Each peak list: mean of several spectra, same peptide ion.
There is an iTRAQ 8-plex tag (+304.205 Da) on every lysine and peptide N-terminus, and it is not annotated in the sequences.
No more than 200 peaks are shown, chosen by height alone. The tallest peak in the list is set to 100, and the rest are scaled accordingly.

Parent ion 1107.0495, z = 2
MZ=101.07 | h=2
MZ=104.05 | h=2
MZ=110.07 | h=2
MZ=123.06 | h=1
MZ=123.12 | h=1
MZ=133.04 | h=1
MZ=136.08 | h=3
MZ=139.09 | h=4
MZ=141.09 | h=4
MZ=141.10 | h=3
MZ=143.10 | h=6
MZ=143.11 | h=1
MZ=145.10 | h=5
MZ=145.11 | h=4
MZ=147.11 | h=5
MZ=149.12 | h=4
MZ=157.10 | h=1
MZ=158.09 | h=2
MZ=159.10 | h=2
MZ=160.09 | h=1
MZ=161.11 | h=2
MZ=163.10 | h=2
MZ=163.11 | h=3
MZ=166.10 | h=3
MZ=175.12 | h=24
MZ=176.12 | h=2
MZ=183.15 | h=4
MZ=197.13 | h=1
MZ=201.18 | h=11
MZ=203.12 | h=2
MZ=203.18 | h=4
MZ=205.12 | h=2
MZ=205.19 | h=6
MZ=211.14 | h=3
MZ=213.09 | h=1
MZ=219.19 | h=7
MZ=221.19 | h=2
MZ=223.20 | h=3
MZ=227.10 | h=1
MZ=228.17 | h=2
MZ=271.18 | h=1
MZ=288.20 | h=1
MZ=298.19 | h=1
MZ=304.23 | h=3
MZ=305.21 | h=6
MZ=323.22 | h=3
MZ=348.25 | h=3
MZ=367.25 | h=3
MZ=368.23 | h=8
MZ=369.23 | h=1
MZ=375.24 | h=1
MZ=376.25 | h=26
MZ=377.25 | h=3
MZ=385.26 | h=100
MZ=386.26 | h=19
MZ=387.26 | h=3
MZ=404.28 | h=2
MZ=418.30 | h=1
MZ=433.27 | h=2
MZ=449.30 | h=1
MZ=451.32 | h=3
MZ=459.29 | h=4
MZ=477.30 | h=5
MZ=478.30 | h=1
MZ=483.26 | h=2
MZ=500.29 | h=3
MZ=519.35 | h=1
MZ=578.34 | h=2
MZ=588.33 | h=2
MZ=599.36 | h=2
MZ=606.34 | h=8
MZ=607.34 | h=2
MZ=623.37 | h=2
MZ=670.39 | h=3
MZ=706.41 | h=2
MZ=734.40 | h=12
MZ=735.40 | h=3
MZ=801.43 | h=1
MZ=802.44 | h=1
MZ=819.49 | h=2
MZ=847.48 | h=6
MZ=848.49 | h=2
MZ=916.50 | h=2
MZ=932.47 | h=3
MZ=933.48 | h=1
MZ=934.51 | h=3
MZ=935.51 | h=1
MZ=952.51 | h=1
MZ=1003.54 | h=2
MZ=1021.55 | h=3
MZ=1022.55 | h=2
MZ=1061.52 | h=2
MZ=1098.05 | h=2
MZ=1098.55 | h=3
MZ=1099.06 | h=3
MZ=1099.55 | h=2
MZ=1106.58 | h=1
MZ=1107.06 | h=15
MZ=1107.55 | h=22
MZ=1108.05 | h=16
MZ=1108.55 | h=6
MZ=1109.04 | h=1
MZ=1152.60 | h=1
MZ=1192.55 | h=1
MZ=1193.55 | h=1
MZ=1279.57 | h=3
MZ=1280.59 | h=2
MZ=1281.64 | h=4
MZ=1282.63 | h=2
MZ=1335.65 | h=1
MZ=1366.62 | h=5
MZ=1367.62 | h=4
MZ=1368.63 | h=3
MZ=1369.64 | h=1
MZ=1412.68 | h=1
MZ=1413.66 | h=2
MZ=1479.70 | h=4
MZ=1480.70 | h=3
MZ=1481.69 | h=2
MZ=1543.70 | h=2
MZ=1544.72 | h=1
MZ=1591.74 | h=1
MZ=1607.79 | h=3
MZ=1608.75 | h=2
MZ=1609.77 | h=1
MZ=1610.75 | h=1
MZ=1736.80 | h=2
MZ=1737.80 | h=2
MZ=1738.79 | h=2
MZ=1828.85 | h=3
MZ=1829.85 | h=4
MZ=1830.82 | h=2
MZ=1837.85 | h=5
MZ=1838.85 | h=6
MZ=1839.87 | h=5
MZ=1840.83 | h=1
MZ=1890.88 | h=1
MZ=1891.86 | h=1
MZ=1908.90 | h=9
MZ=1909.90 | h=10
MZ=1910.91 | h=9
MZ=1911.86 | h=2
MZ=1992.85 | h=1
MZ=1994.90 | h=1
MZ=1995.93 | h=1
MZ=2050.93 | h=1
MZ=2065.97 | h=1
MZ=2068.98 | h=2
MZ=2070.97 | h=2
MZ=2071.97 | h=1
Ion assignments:
ion	m/z
y3	385.26
b1	376.25
y1	175.12
parent^2 iso1	1107.55
y3 iso1	386.26
parent^2 iso2	1108.05
parent^2	1107.06
b4	734.40
b15-17 iso1	1909.90
b15-17 iso2	1910.91
b15-17	1908.90
b3	606.34
y3-17	368.23
b5	847.48
parent^2 iso3	1108.55
y16 iso1	1838.85
tag ion	305.21
b2	477.30
y16	1837.85
y16 iso2	1839.87
y12	1366.62
y12 iso1	1367.62
b9	1281.64
PL-28 internal	183.15
b2-18	459.29
b14 iso1	1829.85
y13	1479.70
y3-18	367.25
PL internal	211.14
y8	932.47
b1 iso1	377.25
b4 iso1	735.40
b14	1828.85
y4	500.29
y11	1279.57
b6	934.51
parent-17^2 iso1	1099.06
y13 iso1	1480.70
y12 iso2	1368.63
parent-17^2	1098.55
y3 iso2	387.26
y6	670.39
a1	348.25
y14	1607.79
b7	1021.55
Q immonium	101.07
y15	1736.80
M immonium	104.05
y15 iso1	1737.80
b5 iso1	848.49
y4-17	483.26
y13 iso2	1481.69
y11 iso1	1280.59
a3	578.34
y1 iso1	176.12
a5	819.49
b3-18	588.33
b7-18	1003.54
y9	1061.52
y1-17	158.09
parent-18^2	1098.05
y5	599.36
parent-17^2 iso2	1099.55
y15 iso2	1738.79
b7 iso1	1022.55
b3 iso1	607.34
b11	1543.70
b6-18	916.50
b9 iso1	1282.63
a4	706.41
y3-17 iso1	369.23
y2-17	271.18
y12 iso3	1369.64
y10	1192.55
y10 iso1	1193.55
a2	449.30
b8	1152.60
b10	1412.68
y7	801.43
b2 iso1	478.30
y7 iso1	802.44
y8 iso1	933.48
b11 iso1	1544.72
b6 iso1	935.51
y2	288.20
DP internal	213.09
Possible peptides: {"ATEQLSSMEMMAVDPLR": 0.99}
Molecular formula: C85[13C]7H157N24[15N]O31S3
Matched intensity: 77%
Bond coverage: 16 of 16
Protein match: Intermembrane phospholipid transport system permease protein MlaE (mlaE, P64606)
Position in protein: 125-141

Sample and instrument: The sample material stems from Escherichia coli. Fragmentation mode: HCD.